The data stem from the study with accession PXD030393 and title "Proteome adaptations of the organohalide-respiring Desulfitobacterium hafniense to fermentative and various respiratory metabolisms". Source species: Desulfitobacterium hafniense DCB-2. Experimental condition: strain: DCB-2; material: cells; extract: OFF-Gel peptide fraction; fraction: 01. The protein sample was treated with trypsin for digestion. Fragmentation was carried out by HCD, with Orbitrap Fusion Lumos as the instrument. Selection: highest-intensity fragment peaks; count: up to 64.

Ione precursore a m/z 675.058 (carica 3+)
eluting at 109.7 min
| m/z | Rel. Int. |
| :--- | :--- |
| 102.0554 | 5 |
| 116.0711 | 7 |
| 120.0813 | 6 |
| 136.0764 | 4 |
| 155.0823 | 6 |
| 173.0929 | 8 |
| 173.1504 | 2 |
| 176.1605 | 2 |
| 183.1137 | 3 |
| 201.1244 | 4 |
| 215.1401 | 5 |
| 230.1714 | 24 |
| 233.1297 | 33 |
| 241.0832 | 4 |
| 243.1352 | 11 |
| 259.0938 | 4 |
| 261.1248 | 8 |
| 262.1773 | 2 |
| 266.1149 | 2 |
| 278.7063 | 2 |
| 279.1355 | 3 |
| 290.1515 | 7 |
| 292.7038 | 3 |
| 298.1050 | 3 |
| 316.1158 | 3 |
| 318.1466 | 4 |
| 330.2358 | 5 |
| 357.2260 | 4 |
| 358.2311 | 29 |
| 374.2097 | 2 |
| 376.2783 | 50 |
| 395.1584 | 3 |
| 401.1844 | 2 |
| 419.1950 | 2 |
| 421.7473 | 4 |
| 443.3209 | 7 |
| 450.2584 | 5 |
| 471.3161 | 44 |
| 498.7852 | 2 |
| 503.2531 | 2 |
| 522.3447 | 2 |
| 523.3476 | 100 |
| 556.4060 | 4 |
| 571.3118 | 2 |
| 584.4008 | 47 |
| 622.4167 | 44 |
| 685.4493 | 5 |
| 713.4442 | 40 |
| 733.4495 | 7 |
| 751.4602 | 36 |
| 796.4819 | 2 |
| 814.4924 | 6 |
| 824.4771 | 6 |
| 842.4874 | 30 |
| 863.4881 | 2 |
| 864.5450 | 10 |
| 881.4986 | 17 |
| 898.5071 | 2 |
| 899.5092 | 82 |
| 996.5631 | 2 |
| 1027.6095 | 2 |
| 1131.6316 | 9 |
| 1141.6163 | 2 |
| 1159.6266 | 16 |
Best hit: (tmt)-QIIEEGPYLEVFK(tmt)
Match probability: 99%
Modifications: a TMT 6/10/11-plex tag on the N-terminus and a TMT 6/10/11-plex tag on K13; Formula: C90[13C]8H153N17[15N]2O26; Theoretical neutral mass: 2022.1443 Da; Explained intensity: 91%; Species: Desulfitobacterium hafniense; Order not shown by the fragments: none
Annotated peaks: 102.0554 [imm. E], 120.0813 [imm. F], 136.0764 [imm. Y], 155.0823 [internal-GP], 215.1401 [internal-IE-28], 230.1714 [intact tag], 233.1297 [internal-PY-28], 241.0832 [internal-EE-18], 243.1352 [internal-IE], 259.0938 [internal-EE], 261.1248 [internal-PY], 262.1773 [y2^2+], 298.1050 [internal-EEG-18], 316.1158 [internal-EEG], 318.1466 [internal-GPY], 330.2358 [a1], 358.2311 [b1], 374.2097 [internal-PYL], 376.2783 [y1], 443.3209 [a2], 471.3161 [b2], 503.2531 [internal-PYLE], 523.3476 [y2], 556.4060 [a3], 584.4008 [b3], 622.4167 [y3], 685.4493 [a4], 713.4442 [b4], 733.4495 [y4-18], 751.4602 [y4], 814.4924 [a5], 824.4771 [b5-18], 842.4874 [b5], 864.5450 [y5], 881.4986 [b6-18], 899.5092 [b6], 996.5631 [b7], 1027.6095 [y6], 1131.6316 [a8], 1141.6163 [b8-18], 1159.6266 [b8]